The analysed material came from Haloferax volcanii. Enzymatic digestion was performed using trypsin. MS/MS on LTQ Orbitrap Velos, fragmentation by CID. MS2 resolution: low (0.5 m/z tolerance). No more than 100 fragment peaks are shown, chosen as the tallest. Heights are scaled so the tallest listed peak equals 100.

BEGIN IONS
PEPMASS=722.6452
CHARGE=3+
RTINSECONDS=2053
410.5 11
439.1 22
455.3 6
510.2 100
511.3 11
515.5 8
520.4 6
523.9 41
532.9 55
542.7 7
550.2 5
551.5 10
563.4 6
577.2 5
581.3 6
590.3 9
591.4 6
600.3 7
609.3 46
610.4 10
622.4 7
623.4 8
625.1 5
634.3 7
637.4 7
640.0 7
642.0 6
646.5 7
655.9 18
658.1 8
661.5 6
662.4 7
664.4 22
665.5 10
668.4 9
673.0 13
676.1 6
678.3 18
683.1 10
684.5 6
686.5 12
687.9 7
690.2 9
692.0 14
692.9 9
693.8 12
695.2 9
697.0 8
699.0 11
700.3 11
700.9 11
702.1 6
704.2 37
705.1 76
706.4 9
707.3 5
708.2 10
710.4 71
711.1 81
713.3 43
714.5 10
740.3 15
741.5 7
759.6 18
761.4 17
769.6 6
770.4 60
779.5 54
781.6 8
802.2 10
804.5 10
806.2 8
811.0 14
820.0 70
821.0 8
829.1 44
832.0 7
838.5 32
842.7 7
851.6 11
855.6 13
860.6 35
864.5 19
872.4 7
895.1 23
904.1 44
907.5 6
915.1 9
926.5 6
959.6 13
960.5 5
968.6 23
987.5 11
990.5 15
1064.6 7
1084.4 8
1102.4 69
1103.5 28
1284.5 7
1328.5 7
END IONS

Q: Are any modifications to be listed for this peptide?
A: No modifications to list.

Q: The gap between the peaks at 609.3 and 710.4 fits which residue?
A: The observed gap, 101.1, agrees with the residue mass of threonine (T), 101.0.

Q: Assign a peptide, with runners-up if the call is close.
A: {"DDESGTTHGSDPEQTVATYR": "99%"}

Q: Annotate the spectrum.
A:
  510.2 y4
  710.4 y6
  820.0 b16-H2O++
  1102.4 b11
  770.4 b15-H2O++
  532.9 y9++
  779.5 b15++
  609.3 y5
  904.1 y17++
  829.1 b16++
  860.6 y16++
  838.5 y7
  1103.5 b11 isotope
  895.1 y17-H2O++
  968.6 y18++
  439.1 y3
  864.5 b17++
  655.9 b13-H2O++
  855.6 b17-H2O++
  959.6 y18-H2O++
  987.5 b19-H2O++ or b10
  851.6 y16-H2O++
  511.3 y4 isotope
  610.4 y5 isotope
  915.1 b18++
  706.4 b7
  590.3 y10++
  1084.4 b11-H2O
  781.6 y14++
  662.4 y12++
  1328.5 b13
  872.4 a9
  832.0 y15++
  600.3 b12++
  1064.6 y9
  707.3 b7 isotope
  577.2 a6